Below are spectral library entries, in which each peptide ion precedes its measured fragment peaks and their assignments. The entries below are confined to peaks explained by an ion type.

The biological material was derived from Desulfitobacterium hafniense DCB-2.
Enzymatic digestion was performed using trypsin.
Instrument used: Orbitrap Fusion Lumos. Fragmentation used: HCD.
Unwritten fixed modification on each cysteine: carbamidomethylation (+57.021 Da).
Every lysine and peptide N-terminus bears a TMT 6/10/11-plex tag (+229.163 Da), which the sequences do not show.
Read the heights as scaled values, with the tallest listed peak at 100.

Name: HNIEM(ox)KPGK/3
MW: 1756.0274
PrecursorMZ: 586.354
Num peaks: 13
230.172 77 tag ion
339.237 14 a(1)
367.232 22 b(1)
376.279 8 y(1)
444.311 8 y(4)++
481.276 20 b(2)
530.354 65 y(3)
550.352 9 y(6)-CH4SO++
565.022 100 precursor-CH4SO+++
582.355 16 y(6)++
594.361 13 b(3)
695.410 10 a(4)
723.404 17 b(4)
Confidence in the match: confident, 98%